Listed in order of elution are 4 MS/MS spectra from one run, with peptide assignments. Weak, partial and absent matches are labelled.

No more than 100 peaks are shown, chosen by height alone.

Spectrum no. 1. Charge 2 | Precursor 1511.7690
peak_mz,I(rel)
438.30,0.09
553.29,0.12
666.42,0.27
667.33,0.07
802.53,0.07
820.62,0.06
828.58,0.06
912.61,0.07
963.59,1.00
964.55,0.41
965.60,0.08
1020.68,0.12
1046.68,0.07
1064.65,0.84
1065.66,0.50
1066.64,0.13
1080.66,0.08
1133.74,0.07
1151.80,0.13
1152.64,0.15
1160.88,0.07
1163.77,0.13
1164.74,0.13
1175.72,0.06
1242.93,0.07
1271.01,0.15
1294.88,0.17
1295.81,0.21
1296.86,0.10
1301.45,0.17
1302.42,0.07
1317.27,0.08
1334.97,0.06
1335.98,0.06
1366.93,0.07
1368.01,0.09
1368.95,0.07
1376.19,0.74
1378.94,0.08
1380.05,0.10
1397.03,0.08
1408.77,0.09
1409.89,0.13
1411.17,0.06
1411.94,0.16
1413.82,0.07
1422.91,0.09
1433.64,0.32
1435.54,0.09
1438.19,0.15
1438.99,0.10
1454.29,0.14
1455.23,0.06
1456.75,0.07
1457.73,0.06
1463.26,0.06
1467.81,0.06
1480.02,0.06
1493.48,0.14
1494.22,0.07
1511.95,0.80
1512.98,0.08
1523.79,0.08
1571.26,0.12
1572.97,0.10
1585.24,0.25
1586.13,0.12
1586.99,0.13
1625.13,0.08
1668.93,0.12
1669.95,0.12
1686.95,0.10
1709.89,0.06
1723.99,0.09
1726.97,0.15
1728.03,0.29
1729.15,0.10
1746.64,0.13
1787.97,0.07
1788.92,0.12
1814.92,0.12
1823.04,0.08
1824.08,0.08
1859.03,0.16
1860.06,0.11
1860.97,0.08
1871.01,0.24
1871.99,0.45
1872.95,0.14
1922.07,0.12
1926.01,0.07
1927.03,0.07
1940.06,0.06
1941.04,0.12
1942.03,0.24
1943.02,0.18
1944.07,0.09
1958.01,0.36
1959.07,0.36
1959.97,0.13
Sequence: SLAPLGPLALM[+15.9949]AGSGC[+57.0215]TNMVTPTVLDAGYK as its M+1 isotope
Confidence: 0.50
Runners-up: SLAPLGPLALM[+15.9949]AGSGC[+57.0215]TN[+0.9840]MVTPTVLDAGYK (0.45)
The 1 Da shift has two readings: isotope or deamidation.
Observed mass: 3021.523 Da (M+1 peak)
Annotation, taking the likeliest candidate: 438.30 = y4+ | 553.29 = y5+ | 666.42 = y6+ | 963.59 = y9+ | 1064.65 = y10+ | 1163.77 = y11+ | 1294.88 = y12+ | 1408.77 = y13+ | 1669.95 = y15+ | 1726.97 = y16+ | 1871.01 = y18+ | 1942.03 = y19+ | 1271.01 = y25++ | 1467.81 = y29++ | 820.62 = b9+ | 1080.66 = b11+ | 1151.80 = b12+ | 1295.81 = b14+ | 1728.03 = b18+ | 1859.03 = b19+ | 1958.01 = b20+ | 1046.68 = y10-H2O+ | 1366.93 = y27-H2O++ | 802.53 = b9-H2O+ | 1133.74 = b12-H2O+ | 1334.97 = b15-H2O+ | 1940.06 = b20-H2O+ | 1941.04 = b20-NH3+ | 667.33 = y6+ isotope | 964.55 = y9+ isotope | 1065.66 = y10+ isotope | 1296.86 = b14+ isotope | 1729.15 = b18+ isotope | 1860.06 = b19+ isotope | 1943.02 = y19+ isotope | 1959.07 = b20+ isotope

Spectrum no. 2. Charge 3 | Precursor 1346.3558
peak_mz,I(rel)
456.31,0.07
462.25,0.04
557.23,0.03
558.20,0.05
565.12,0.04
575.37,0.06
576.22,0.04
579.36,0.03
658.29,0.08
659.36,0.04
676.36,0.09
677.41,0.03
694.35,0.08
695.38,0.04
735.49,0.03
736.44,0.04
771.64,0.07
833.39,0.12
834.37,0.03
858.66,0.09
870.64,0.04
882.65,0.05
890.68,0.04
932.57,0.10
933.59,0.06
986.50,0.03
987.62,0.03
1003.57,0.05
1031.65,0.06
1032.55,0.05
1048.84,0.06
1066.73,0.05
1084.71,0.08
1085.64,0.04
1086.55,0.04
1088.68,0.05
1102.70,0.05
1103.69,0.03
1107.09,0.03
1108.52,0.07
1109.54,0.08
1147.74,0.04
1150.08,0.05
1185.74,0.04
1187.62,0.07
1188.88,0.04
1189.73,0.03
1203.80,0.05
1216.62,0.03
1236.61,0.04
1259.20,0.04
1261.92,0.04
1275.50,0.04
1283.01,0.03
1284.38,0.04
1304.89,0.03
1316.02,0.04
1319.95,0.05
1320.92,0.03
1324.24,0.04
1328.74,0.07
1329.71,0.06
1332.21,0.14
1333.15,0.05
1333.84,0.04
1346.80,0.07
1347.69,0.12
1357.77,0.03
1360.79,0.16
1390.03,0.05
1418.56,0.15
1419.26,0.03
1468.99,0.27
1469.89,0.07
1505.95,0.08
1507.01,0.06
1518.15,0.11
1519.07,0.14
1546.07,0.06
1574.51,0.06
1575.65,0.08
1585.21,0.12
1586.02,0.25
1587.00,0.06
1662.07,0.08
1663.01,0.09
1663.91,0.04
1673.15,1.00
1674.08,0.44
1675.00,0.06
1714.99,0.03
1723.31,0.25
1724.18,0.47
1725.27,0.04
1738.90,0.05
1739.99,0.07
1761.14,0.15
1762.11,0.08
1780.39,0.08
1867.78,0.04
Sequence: AGYSTITPVLVTN[+0.9840]GFAFTTVEGHPADTVTTESPVISVTR
Confidence: 0.30
Observed mass: 4036.046 Da
Annotation: 771.64 = y7+ | 858.66 = y8+ | 1088.68 = y10+ | 1518.15 = y29++ | 1574.51 = y30++ | 694.35 = b7+ | 890.68 = b9+ | 1003.57 = b10+ | 1102.70 = b11+ | 1203.80 = b12+ | 833.39 = y24-H2O+++ | 1109.54 = y32-H2O+++ | 676.36 = b7-H2O+ | 1084.71 = b11-H2O+ | 1185.74 = b12-H2O+ | 1357.77 = b14-H2O+ | 1505.95 = b15-NH3+ | 1723.31 = y33++ or b34-H2O++ | 677.41 = b7-H2O+ isotope | 695.38 = b7+ isotope | 1085.64 = b11-H2O+ isotope | 1103.69 = b11+ isotope | 1507.01 = b15-NH3+ isotope

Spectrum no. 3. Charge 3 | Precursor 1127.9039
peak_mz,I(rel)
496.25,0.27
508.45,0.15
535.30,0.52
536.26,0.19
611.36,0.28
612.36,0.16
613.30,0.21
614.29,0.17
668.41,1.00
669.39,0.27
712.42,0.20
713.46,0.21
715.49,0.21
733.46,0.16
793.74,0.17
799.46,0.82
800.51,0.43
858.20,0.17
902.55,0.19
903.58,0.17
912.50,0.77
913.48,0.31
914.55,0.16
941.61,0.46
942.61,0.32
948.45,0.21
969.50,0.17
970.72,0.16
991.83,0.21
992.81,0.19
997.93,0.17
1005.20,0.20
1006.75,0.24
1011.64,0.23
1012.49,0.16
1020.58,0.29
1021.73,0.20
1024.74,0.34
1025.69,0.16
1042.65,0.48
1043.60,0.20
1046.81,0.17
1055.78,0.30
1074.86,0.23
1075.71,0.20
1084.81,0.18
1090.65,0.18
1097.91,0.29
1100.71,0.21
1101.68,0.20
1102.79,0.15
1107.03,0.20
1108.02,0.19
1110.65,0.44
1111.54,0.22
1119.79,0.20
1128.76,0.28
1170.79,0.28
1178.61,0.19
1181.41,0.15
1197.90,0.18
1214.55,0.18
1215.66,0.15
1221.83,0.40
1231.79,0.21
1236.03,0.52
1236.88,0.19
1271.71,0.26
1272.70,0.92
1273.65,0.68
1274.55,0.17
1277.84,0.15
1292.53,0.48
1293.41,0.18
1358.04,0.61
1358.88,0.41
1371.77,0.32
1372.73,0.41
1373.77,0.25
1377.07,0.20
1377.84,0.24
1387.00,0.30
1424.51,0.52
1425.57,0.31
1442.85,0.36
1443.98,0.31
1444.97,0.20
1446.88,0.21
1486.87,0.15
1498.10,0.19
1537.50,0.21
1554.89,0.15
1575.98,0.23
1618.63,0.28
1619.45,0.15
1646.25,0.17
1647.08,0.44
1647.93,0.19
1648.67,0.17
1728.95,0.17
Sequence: KDAGYPPLVTPSSQIVGTQAVFNVLMGN[+0.9840]GEYK
Confidence: 0.95
Formula: C152H237N37O48S; Calculated mass: 3380.6962 Da; Observed mass: 3380.690 Da; Order taken from the database: K1-Y5, P6-V9, P11-I15, G17-Q19, F22-N23, G29-K32
Annotation: 496.25 = y4+ | 611.36 = y5+ | 668.41 = y6+ | 799.46 = y7+ | 912.50 = y8+ | 1011.64 = y9+ | 1272.70 = y11+ | 1371.77 = y12+ | 1442.85 = y13+ | 1728.95 = y16+ | 1170.79 = y22++ | 1424.51 = y27++ | 535.30 = b5+ | 941.61 = b9+ | 1042.65 = b10+ | 1554.89 = b15+ | 1055.78 = b21++ | 1236.03 = b24++ | 1292.53 = b25++ | 1358.04 = b26++ | 712.42 = b7-NH3+ | 1046.81 = b21-H2O++ | 1618.63 = b31++ or y31-H2O++ | 536.26 = b5+ isotope | 669.39 = y6+ isotope | 800.51 = y7+ isotope | 913.48 = y8+ isotope | 942.61 = b9+ isotope | 1012.49 = y9+ isotope | 1043.60 = b10+ isotope | 1273.65 = y11+ isotope

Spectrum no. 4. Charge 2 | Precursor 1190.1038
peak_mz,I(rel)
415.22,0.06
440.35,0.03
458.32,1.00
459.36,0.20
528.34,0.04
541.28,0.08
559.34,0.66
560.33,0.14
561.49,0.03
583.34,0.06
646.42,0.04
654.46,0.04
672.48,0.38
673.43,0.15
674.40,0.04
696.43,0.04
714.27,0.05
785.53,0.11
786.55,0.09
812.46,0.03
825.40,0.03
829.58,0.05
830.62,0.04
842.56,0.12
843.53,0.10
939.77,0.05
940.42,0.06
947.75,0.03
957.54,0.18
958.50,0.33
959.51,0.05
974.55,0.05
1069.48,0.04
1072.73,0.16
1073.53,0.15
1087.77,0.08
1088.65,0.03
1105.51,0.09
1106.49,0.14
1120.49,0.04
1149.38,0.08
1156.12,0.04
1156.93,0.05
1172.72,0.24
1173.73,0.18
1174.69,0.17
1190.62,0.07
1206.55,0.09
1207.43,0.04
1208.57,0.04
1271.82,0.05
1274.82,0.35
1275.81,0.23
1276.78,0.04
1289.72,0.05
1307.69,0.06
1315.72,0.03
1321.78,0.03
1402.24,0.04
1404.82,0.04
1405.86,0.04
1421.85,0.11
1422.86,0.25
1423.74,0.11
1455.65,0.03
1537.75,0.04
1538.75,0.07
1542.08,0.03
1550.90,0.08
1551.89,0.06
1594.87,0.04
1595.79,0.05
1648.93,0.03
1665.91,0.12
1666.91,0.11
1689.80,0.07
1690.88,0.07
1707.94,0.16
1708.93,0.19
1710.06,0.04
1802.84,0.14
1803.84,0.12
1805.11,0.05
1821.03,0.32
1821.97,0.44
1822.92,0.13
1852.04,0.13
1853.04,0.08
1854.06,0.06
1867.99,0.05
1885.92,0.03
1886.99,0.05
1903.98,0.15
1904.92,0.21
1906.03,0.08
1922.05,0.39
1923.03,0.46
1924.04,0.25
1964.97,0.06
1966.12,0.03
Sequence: DLSVLWDEFTTDN[+0.9840]GLLTPTLK
Confidence: 0.98
Formula: C108H167N23O37; Calculated mass: 2378.1893 Da; Observed mass: 2378.193 Da; Order taken from the database: D1-V4, P18-K21
Annotation: 458.32 = y4+ | 559.34 = y5+ | 672.48 = y6+ | 785.53 = y7+ | 842.56 = y8+ | 957.54 = y9+ | 1072.73 = y10+ | 1274.82 = y12+ | 1421.85 = y13+ | 1550.90 = y14+ | 1665.91 = y15+ | 1852.04 = y16+ | 1964.97 = y17+ | 415.22 = b4+ | 528.34 = b5+ | 829.58 = b7+ | 958.50 = b8+ | 1105.51 = b9+ | 1206.55 = b10+ | 1307.69 = b11+ | 1422.86 = b12+ | 1537.75 = b13+ | 1594.87 = b14+ | 1707.94 = b15+ | 1821.03 = b16+ | 1922.05 = b17+ | 440.35 = y4-H2O+ | 654.46 = y6-H2O+ | 939.77 = y9-H2O+ | 1648.93 = y15-NH3+ | 696.43 = b6-H2O+ | 1087.77 = b9-H2O+ | 1289.72 = b11-H2O+ | 1689.80 = b15-H2O+ | 1802.84 = b16-H2O+ | 1903.98 = b17-H2O+ | 1904.92 = b17-NH3+ | 459.36 = y4+ isotope | 560.33 = y5+ isotope | 673.43 = y6+ isotope | 830.62 = b7+ isotope | 959.51 = b8+ isotope | 1088.65 = b9-H2O+ isotope | 1207.43 = b10+ isotope | 1275.81 = y12+ isotope | 1423.74 = b12+ isotope | 1551.89 = y14+ isotope | 1666.91 = y15+ isotope | 1708.93 = b15+ isotope | 1803.84 = b16-H2O+ isotope | 1821.97 = b16+ isotope | 1853.04 = y16+ isotope | 1906.03 = b17-NH3+ isotope | 1923.03 = b17+ isotope | 1966.12 = y17+ isotope

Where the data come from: The sample under study is from Cutibacterium granulosum DSM 20700. Digestion: trypsin. For these measurements the instrument was Orbitrap Fusion Lumos and fragmentation was done by CID. MS2 resolution: low (0.5 m/z tolerance).